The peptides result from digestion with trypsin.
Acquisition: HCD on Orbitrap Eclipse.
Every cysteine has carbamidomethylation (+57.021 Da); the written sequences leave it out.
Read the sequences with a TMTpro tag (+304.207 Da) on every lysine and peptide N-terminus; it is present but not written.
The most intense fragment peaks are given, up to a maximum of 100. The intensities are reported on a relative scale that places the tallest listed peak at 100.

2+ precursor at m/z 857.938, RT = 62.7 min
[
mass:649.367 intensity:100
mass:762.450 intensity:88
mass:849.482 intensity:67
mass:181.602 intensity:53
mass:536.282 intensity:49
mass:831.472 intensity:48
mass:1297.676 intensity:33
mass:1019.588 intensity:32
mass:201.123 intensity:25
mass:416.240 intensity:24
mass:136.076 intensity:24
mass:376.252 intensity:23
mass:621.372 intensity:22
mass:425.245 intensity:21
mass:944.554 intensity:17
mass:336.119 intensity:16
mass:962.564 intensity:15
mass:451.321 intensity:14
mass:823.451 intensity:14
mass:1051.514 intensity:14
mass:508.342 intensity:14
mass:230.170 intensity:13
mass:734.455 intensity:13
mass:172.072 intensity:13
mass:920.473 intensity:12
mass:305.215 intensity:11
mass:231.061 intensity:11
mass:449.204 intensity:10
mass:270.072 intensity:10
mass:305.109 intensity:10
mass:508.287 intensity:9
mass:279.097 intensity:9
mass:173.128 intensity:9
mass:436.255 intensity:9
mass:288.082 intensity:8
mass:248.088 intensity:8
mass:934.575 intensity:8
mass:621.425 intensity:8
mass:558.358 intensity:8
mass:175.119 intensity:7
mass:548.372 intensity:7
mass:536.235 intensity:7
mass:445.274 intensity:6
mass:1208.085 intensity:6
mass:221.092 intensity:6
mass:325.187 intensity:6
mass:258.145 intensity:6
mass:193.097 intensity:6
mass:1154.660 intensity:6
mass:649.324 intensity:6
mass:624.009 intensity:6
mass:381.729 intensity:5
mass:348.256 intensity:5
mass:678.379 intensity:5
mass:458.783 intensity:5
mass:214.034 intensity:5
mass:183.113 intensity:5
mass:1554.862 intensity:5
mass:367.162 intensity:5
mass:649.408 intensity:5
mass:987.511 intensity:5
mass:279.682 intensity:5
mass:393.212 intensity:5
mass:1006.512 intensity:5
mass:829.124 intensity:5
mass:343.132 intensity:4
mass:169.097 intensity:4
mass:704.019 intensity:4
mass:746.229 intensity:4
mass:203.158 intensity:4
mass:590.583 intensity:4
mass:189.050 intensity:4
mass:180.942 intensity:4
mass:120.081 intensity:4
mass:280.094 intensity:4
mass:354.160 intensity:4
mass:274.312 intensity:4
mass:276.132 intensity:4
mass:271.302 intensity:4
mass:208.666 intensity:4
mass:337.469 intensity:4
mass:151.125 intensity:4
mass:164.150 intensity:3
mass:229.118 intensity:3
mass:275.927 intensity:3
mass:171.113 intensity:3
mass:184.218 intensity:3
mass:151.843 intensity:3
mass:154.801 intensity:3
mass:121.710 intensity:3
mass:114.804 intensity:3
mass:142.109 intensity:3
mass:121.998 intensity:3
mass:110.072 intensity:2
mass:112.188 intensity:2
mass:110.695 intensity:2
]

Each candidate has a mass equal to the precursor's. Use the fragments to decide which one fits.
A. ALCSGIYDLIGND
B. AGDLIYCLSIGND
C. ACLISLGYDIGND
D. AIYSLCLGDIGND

Option C, ACLISLGYDIGND. b and y ions that find a matching peak: 5 for A, 4 for B, 10 for C and 4 for D.

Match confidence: 0.99
Explained peaks: 248.088 (y2), 305.109 (y3), 376.252 (b1), 536.282 (b2), 649.367 (b3), 762.450 (b4), 849.482 (b5), 962.564 (b6), 1019.588 (b7), 1297.676 (b9), 231.061 (y2-NH3), 288.082 (y3-NH3), 831.472 (b5-H2O), 944.554 (b6-H2O), 348.256 (a1), 508.287 (a2), 621.372 (a3), 734.455 (a4), 934.575 (a6), 171.113 (internal LG), 172.072 (internal GN), 173.128 (internal IS-CO), 183.113 (internal IS-H2O), 193.097 (internal GY-CO), 201.123 (internal IS), 221.092 (internal GY), 229.118 (internal DI), 258.145 (internal SLG), 279.097 (internal YD), 336.119 (internal GYD), 449.204 (internal LGYD), 136.076 (immonium Y), 305.215 (cleaved tag)